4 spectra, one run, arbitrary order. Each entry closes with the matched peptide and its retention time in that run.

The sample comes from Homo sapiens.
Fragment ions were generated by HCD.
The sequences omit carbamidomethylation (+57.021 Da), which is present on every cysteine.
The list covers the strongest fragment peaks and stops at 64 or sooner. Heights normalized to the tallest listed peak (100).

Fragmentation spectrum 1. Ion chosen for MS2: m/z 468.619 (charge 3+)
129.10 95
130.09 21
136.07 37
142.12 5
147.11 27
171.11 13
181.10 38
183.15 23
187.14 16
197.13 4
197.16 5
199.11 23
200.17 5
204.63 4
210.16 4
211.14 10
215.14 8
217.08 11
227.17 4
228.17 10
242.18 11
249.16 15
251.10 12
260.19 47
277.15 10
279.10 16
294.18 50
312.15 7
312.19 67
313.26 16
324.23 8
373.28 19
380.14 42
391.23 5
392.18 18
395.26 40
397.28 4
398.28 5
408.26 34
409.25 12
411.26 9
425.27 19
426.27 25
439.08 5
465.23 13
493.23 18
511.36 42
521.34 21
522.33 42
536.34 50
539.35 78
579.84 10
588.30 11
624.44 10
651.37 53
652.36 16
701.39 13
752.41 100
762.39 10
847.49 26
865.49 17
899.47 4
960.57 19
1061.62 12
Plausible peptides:
- KVPTLLTDYILK | 99%
Peak annotations:
129.10 95 y1-H2O
130.09 21 y1-NH3
136.07 37 Y immonium
142.12 5 none
147.11 27 y1
171.11 13 internal-PT-CO
181.10 38 internal-PT-H2O
183.15 23 none
187.14 16 y3 2+
197.13 4 internal-VP
197.16 5 none
199.11 23 internal-PT
200.17 5 a2
204.63 4 b4-H2O 2+
210.16 4 b2-H2O
211.14 10 b2-NH3
215.14 8 internal-TL
217.08 11 internal-TD
227.17 4 internal-LL
228.17 10 b2
242.18 11 y2-H2O
249.16 15 internal-YI-CO
251.10 12 internal-DY-CO
260.19 47 y2
277.15 10 internal-YI
279.10 16 internal-DY
294.18 50 internal-PTL-H2O
312.15 7 none
312.19 67 internal-PTL
313.26 16 none
324.23 8 none
373.28 19 y3
380.14 42 internal-TDY
391.23 5 none
392.18 18 internal-DYI
395.26 40 none
397.28 4 none
398.28 5 a4
408.26 34 b4-H2O
409.25 12 none
411.26 9 internal-VPTL
425.27 19 internal-PTLL
426.27 25 b4
439.08 5 none
465.23 13 none
493.23 18 internal-LTDY
511.36 42 a5
521.34 21 b5-H2O
522.33 42 b5-NH3
536.34 50 y4
539.35 78 b5
579.84 10 y10-H2O 2+
588.30 11 none
624.44 10 none
651.37 53 y5
652.36 16 none
701.39 13 none
752.41 100 y6
762.39 10 none
847.49 26 y7-H2O
865.49 17 y7
899.47 4 none
960.57 19 y8-H2O
1061.62 12 y9-H2O
RT: 44.6 min

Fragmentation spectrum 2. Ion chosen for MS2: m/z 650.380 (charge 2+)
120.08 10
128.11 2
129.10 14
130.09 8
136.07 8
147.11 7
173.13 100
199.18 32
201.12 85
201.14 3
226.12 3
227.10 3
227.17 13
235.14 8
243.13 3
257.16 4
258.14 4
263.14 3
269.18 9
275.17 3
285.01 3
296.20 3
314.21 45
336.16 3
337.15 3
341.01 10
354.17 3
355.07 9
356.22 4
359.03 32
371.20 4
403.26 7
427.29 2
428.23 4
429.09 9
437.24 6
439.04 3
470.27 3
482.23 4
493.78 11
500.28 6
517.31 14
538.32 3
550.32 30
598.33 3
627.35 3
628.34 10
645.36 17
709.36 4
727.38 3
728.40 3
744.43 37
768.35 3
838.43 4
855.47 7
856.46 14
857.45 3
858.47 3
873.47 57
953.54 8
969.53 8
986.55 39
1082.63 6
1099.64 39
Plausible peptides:
- TVLIEVQNKQK | 99%
Peak annotations:
120.08 10 none
128.11 2 none
129.10 14 y1-H2O
130.09 8 y1-NH3
136.07 8 none
147.11 7 y1
173.13 100 a2
199.18 32 internal-LI-CO
201.12 85 b2
201.14 3 none
226.12 3 none
227.10 3 none
227.17 13 internal-LI
235.14 8 none
243.13 3 internal-IE
257.16 4 y2-H2O
258.14 4 y2-NH3
263.14 3 none
269.18 9 none
275.17 3 y2
285.01 3 none
296.20 3 b3-H2O
314.21 45 b3
336.16 3 none
337.15 3 none
341.01 10 none
354.17 3 none
355.07 9 none
356.22 4 internal-LIE
359.03 32 none
371.20 4 internal-QNK
403.26 7 y3
427.29 2 b4
428.23 4 y7-H2O 2+
429.09 9 none
437.24 6 y7 2+
439.04 3 none
470.27 3 internal-VQNK
482.23 4 none
493.78 11 y8 2+
500.28 6 y4-NH3
517.31 14 y4
538.32 3 b5-H2O
550.32 30 y9 2+
598.33 3 none
627.35 3 none
628.34 10 y5-NH3
645.36 17 y5
709.36 4 none
727.38 3 none
728.40 3 none
744.43 37 y6
768.35 3 none
838.43 4 none
855.47 7 y7-H2O
856.46 14 none
857.45 3 none
858.47 3 none
873.47 57 y7
953.54 8 none
969.53 8 y8-NH3
986.55 39 y8
1082.63 6 none
1099.64 39 y9
RT: 44.5 min

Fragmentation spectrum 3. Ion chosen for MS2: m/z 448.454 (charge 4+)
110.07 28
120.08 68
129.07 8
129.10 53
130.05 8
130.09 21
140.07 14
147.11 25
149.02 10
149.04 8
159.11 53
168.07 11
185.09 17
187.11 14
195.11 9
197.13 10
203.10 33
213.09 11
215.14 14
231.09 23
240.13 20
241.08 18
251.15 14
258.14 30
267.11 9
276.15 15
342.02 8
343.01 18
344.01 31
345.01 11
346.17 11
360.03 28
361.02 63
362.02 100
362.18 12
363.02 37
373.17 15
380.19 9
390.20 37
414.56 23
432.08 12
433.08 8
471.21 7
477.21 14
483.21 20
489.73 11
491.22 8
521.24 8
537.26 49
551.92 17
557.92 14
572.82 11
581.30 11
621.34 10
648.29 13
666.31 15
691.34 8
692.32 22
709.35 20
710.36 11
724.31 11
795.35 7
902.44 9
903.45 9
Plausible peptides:
- TEIHEKEEEEFNEK | 99%
Peak annotations:
110.07 28 H immonium
120.08 68 F immonium
129.07 8 none
129.10 53 y1-H2O
130.05 8 none
130.09 21 y1-NH3
140.07 14 none
147.11 25 y1
149.02 10 none
149.04 8 none
159.11 53 none
168.07 11 none
185.09 17 none
187.11 14 none
195.11 9 none
197.13 10 none
203.10 33 a2
213.09 11 b2-H2O
215.14 14 none
231.09 23 b2
240.13 20 none
241.08 18 none
251.15 14 none
258.14 30 y2-H2O
267.11 9 none
276.15 15 y2
342.02 8 none
343.01 18 none
344.01 31 none
345.01 11 none
346.17 11 none
360.03 28 none
361.02 63 none
362.02 100 none
362.18 12 internal-EIH-H2O
363.02 37 none
373.17 15 y3-NH3
380.19 9 internal-EIH
390.20 37 y3
414.56 23 none
432.08 12 none
433.08 8 none
471.21 7 none
477.21 14 none
483.21 20 y11 3+
489.73 11 b8-H2O 2+
491.22 8 none
521.24 8 none
537.26 49 y4
551.92 17 none
557.92 14 none
572.82 11 none
581.30 11 none
621.34 10 none
648.29 13 y5-H2O
666.31 15 y5
691.34 8 none
692.32 22 none
709.35 20 none
710.36 11 none
724.31 11 y11 2+
795.35 7 y6
902.44 9 none
903.45 9 none
RT: 23.6 min

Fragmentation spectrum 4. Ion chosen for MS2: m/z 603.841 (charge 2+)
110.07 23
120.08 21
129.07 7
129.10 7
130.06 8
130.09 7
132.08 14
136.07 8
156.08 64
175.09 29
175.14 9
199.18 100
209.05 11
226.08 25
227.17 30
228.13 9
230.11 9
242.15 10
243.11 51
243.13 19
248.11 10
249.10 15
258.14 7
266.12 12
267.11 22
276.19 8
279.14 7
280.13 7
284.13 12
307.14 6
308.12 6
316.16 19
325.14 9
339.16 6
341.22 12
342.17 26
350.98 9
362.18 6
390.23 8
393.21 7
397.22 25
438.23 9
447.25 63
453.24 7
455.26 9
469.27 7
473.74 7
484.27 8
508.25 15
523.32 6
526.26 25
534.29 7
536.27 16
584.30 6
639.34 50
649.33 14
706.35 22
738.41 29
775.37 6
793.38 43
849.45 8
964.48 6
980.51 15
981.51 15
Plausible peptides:
- LINQVLELQH | 99%
Peak annotations:
110.07 23 H immonium
120.08 21 none
129.07 7 none
129.10 7 none
130.06 8 none
130.09 7 none
132.08 14 none
136.07 8 none
156.08 64 y1
175.09 29 none
175.14 9 none
199.18 100 a2
209.05 11 none
226.08 25 none
227.17 30 b2
228.13 9 internal-IN
230.11 9 none
242.15 10 internal-LQ
243.11 51 internal-NQ
243.13 19 internal-LE
248.11 10 none
249.10 15 none
258.14 7 none
266.12 12 y2-H2O
267.11 22 y2-NH3
276.19 8 none
279.14 7 none
280.13 7 none
284.13 12 y2
307.14 6 none
308.12 6 none
316.16 19 none
325.14 9 none
339.16 6 none
341.22 12 b3
342.17 26 internal-NQV
350.98 9 none
362.18 6 none
390.23 8 none
393.21 7 none
397.22 25 y3
438.23 9 none
447.25 63 none
453.24 7 none
455.26 9 internal-INQV
469.27 7 b4
473.74 7 none
484.27 8 internal-LELQ
508.25 15 y4-H2O
523.32 6 none
526.26 25 y4
534.29 7 none
536.27 16 none
584.30 6 none
639.34 50 y5
649.33 14 none
706.35 22 none
738.41 29 y6
775.37 6 none
793.38 43 none
849.45 8 y7-NH3
964.48 6 none
980.51 15 y8
981.51 15 y8 isotope
RT: 37.9 min